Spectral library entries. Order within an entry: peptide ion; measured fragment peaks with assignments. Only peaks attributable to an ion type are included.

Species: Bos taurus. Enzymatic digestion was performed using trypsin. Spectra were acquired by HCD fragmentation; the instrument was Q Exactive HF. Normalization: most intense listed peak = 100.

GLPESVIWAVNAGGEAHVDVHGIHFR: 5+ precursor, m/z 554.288
120.081; 100 (F immonium)
289.162; 90 (y7^3)
159.092; 51 (W immonium)
143.118; 44 (a2)
765.880; 40 (y14^2)
171.112; 34 (b2)
110.071; 33 (H immonium)
175.118; 25 (y1)
858.414; 24 (y16^2)
526.288; 23 (PESVI internal)
801.398; 21 (y15^2)
980.499; 20 (y8)
629.358; 20 (y5)
433.239; 19 (y7^2)
158.092; 18 (y1-NH3)
691.359; 17 (y19^3)
413.203; 16 (PESV internal)
644.342; 14 (y11^2)
608.819; 13 (y10^2)
314.135; 12 (PES internal)
534.605; 11 (y15^3)
700.837; 11 (y12-NH3^2 isotope)
186.088; 11 (AGG internal)
700.340; 10 (y12-NH3^2)
849.909; 10 (y16-NH3^2)
510.927; 10 (y14^3)
459.246; 9 (y3)
1079.578; 9 (y9)
Estimated confidence: 99%